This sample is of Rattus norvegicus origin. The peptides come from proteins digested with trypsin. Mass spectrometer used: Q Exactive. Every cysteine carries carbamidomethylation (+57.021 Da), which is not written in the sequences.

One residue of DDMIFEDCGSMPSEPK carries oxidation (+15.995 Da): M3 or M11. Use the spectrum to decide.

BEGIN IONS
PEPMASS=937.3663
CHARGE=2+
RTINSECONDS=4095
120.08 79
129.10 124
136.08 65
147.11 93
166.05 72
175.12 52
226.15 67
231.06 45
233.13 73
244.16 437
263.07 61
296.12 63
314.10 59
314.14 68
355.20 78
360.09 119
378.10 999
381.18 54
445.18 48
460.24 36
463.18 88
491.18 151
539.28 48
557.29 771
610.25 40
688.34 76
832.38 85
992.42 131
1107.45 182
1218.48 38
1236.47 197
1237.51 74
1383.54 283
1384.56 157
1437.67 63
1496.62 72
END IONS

Judged by b3 at 378.10, y11 at 1236.47 and y12 at 1383.54, the fit is to M3 and not to M11. It is on M3, making the peptide DDM[Oxidation]IFEDCGSMPSEPK.

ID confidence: 99%
Assignments: 147.11 -> y1, 244.16 -> y2, 460.24 -> y4, 557.29 -> y5, 688.34 -> y6, 832.38 -> y8, 992.42 -> y9, 1107.45 -> y10, 1236.47 -> y11, 1383.54 -> y12, 1496.62 -> y13, 231.06 -> b2, 378.10 -> b3, 491.18 -> b4, 129.10 -> y1-H2O, 226.15 -> y2-H2O, 355.20 -> y3-H2O, 539.28 -> y5-H2O, 1218.48 -> y11-H2O, 314.10 -> b3-CH4SO, 360.09 -> b3-H2O, 463.18 -> a4, 263.07 -> internal DM[Oxidation], 296.12 -> internal PSE-H2O, 314.14 -> internal PSE, 120.08 -> immonium F